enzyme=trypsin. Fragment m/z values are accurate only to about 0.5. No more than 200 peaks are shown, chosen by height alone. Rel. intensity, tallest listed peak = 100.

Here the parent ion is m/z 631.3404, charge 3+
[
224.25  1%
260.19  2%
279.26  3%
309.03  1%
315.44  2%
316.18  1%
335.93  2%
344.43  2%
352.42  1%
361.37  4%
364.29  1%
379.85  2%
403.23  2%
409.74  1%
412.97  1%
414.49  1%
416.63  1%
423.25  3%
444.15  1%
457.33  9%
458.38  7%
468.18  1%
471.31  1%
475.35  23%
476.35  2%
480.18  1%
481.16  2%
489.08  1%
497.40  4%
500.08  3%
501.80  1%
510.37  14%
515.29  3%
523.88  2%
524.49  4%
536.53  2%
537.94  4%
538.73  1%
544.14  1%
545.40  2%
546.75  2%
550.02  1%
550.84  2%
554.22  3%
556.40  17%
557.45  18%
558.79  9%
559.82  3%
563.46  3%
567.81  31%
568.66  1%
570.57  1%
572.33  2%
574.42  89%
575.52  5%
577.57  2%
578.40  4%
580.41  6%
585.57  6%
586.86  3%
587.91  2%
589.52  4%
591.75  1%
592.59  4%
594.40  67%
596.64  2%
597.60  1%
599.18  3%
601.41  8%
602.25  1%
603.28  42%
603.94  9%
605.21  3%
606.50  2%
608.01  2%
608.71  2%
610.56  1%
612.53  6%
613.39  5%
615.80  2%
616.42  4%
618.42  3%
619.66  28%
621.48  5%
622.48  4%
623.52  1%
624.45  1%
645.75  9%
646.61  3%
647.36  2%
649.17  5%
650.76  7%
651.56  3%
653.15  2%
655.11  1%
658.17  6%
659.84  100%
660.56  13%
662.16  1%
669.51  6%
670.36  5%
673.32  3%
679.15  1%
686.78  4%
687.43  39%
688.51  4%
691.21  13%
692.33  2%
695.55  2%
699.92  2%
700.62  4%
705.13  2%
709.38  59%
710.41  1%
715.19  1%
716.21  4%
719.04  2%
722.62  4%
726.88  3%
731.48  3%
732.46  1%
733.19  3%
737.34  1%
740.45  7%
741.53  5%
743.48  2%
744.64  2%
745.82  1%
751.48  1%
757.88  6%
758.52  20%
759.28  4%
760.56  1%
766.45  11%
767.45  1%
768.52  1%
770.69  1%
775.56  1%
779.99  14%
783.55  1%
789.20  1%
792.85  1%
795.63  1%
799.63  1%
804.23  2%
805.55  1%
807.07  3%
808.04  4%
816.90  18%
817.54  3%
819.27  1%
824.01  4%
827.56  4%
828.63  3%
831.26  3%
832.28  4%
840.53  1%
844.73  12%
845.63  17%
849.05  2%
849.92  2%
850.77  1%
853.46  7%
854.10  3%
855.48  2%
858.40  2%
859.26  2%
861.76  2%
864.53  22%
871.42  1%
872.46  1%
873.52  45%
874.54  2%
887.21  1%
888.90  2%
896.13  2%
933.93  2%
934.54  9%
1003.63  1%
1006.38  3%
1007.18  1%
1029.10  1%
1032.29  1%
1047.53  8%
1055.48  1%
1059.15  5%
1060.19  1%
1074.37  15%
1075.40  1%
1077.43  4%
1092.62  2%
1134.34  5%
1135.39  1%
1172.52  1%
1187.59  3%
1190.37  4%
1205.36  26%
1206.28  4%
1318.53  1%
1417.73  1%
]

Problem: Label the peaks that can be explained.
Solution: 260.19 is y2, 361.37 is y3, 475.35 is y4, 574.42 is y5, 687.43 is y6, 758.52 is y7, 845.63 is y8, 423.25 is y8(2+), 601.41 is y11(2+), 731.48 is y13(2+), 853.46 is y15(2+), 691.21 is b6, 934.54 is b8, 1047.53 is b9, 567.81 is b10(2+), 603.28 is b11(2+), 659.84 is b12(2+), 709.38 is b13(2+), 766.45 is b14(2+), 816.90 is b15(2+), 873.52 is b16(2+), 457.33 is y4-H2O, 556.40 is y5-H2O, 557.45 is y5-NH3, 669.51 is y6-H2O, 779.99 is y14-H2O(2+), 844.73 is y15-H2O(2+), 673.32 is b6-H2O, 558.79 is b10-H2O(2+), 594.40 is b11-H2O(2+), 864.53 is b16-H2O(2+), 476.35 is y4+i, 575.52 is y5+i, 688.51 is y6+i, 692.33 is b6+i

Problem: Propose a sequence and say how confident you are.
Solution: DAEDFIKDLSALVNTLK
How sure: confident

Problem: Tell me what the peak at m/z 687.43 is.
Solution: The ion at m/z 687.43 is y6, corresponding to the last 6 residues (LVNTLK), charge 1+.

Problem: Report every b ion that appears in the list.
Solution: b6, b8, b9, b10, b11, b12, b13, b14, b15 and b16.

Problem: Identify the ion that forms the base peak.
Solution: The peak at m/z 659.84 is the ion b12(2+), which here means the first 12 residues (DAEDFIKDLSAL), charge 2+.

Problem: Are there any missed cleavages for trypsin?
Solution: Uncut after K7; total 1.